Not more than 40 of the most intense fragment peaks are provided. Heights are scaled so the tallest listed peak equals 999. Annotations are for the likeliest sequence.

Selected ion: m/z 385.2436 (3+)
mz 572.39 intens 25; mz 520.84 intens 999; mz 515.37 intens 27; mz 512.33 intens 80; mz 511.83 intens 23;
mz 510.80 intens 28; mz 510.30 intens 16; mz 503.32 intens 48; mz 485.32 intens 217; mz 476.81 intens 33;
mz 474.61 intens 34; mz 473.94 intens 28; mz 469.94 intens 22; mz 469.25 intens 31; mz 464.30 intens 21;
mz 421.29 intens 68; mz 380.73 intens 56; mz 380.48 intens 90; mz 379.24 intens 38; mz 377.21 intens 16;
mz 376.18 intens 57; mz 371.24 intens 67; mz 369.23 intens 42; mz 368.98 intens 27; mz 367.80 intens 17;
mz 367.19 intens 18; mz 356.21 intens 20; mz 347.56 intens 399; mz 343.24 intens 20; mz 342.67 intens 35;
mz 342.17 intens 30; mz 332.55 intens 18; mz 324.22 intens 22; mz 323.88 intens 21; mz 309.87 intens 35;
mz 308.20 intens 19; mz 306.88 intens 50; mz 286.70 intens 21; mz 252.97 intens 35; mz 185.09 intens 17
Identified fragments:
- y(4), 515.37
- y(5), 572.39
- y(5)++, 286.70
- y(6)++, 343.24
- y(7)++, 421.29
- y(8)++, 485.32
- y(8)+++, 323.88
- y(9)++, 520.84
- b(2), 185.09
- b(4), 469.25
- y(8)-NH3++, 476.81
- y(9)-NH3++, 512.33
- precursor-H2O+++, 379.24
- internal AQR, 356.21
- y(8)+++ iso1, 324.22
Potential peptides:
1. [Acetyl]-AAQRLGKRVL, very strong, 99%
PTMs: acetylation on the N-terminus
Calculated monoisotopic mass: 1152.7091 Da
Cleavages seen: 6 of 9
Precursor neutral mass: 1152.709 Da

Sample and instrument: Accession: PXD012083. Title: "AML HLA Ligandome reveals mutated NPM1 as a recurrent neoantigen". The sample under study is from Homo sapiens. Cell lysis, HLA class I capture with W6/32 or HLA-DR capture with L243 on Protein A Sepharose, acetic acid elution, MWCO filtration, C18 StageTip desalting; nanoLC-MS/MS on in-house C18 columns, Orbitrap Elite (patients) or Fusion Lumos (cell lines). The sample: material: peripheral blood mononuclear cells; clinical group: acute myeloid leukemia; extract: HLA-bound peptides (immunoprecipitation). The spectra come from peptides that were not subjected to protease digestion. Precursor fragmentation: CID.